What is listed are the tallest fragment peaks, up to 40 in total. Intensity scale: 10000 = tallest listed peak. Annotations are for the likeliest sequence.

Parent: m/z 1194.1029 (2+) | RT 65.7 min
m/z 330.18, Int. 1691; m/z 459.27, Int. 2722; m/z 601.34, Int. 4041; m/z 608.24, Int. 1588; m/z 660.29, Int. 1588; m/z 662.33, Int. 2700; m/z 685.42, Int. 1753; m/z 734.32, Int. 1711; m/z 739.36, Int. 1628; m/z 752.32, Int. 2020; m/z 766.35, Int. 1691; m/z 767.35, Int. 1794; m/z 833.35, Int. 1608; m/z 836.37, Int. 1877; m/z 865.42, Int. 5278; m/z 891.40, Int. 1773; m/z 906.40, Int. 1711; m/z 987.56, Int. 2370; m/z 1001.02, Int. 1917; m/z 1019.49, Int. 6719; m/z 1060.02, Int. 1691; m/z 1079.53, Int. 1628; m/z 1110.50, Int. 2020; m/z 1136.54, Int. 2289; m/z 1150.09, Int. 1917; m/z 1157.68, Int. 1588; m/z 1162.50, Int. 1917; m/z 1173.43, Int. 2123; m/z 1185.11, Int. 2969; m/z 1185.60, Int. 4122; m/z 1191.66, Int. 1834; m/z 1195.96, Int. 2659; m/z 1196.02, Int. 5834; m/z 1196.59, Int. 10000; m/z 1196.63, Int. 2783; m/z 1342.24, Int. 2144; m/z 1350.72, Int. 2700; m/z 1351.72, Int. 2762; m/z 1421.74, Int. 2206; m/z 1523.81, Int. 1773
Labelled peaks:
| m/z | ion |
|---|---|
| 459.27 | y4+ |
| 766.35 | b7+ |
| 865.42 | b8+ |
| 987.56 | y10+ |
| 1001.02 | y19++ |
| 1019.49 | b10-H2O+ |
| 1185.11 | precursor-H2O++ |
| 1185.60 | precursor-NH3++ |
| 1350.72 | y13+ |
| 1351.72 | y13+ isotope |
| 1421.74 | y14+ |
First choice: ISADTMFVTAPHEASSGIIAVNR
Reliability: highly likely, 90%
Other possibilities: nothing close
Chemical formula: C103H167N29O34S; Monoisotopic mass: 2386.1951 Da; Precursor error: -1.6 ppm; Share of listed intensity explained: 34%; Bonds covered: 7 of 22; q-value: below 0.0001; Precursor neutral mass: 2386.191 Da; Order taken from the database: I1-D4, T5-F7, P11-E13, A14-I19, A20-R23

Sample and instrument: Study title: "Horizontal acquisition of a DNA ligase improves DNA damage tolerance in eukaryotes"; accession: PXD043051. The biological source of the sample is Adineta vaga. Experimental condition: material: whole animal soluble protein extract. Enzymatic digestion was performed using trypsin. The instrument was timsTOF Pro.